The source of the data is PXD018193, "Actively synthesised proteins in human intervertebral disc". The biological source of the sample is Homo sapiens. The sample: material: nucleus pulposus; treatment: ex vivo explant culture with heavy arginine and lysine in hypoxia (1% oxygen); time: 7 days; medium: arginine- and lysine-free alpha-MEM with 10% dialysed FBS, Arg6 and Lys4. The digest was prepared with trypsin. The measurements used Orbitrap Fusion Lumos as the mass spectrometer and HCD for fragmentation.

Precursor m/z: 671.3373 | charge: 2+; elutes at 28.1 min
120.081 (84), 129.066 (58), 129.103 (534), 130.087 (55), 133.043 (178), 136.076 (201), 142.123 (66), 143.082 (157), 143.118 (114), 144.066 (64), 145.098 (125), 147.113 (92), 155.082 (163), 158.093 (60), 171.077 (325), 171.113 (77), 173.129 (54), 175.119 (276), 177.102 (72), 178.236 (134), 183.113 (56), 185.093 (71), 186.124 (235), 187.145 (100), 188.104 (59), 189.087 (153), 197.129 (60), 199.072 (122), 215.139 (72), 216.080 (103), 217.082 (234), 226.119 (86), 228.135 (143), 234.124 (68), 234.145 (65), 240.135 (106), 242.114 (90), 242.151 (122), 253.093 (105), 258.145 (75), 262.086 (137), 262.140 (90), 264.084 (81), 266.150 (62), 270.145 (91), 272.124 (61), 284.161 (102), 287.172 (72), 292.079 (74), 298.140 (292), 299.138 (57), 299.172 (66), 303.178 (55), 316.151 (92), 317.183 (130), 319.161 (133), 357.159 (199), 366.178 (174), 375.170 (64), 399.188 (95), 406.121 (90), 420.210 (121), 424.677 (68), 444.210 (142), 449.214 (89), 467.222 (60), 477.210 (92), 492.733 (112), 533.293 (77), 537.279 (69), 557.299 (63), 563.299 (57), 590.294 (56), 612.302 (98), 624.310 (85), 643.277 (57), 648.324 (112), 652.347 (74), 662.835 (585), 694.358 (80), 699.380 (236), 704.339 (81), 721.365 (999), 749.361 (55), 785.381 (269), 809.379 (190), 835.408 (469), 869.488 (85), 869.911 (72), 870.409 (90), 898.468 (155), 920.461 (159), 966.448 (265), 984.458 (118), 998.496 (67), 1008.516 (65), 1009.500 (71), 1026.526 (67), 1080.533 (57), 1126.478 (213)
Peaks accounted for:
y_2 +KD: 262.140
y_3 +G: 319.161
y_4 +T: 420.210
y_5 +I: 533.293
y_6 +D: 648.324
y_7 +H: 785.381
y_8 +I: 898.468
y_9 +Q: 1026.526
y_10²⁺ +V: 563.299
b_2 +DT: 217.082
b_3 +V: 316.151
b_4 +Q: 444.210
b_5 +I: 557.299
b_6 +H: 694.358
b_7 +D: 809.379
b_10 +ITG: 1080.533
y_9-H2O: 1008.516
y_9-NH3: 1009.500
b_2-H2O: 199.072
b_3-H2O: 298.140
a_2: 189.087
internal TGK: 287.172
internal IHD: 366.178
internal HDIT: 467.222
Interpretation: DTVQIHDITGKD
Posterior probability: 0.99
Alternatives: nothing close
Molecular formula: C56H92N16O22; Calculated monoisotopic mass: 1340.6572 Da; Precursor mass error: +2.1 ppm; Protein: Fibrinogen gamma chain (FGG, P02679); Protein's organism: Homo sapiens; Observed mass: 1340.660 Da; Cleavage: one end was not made by the enzyme; Residues the ladder does not order: D1-T2, K11-D12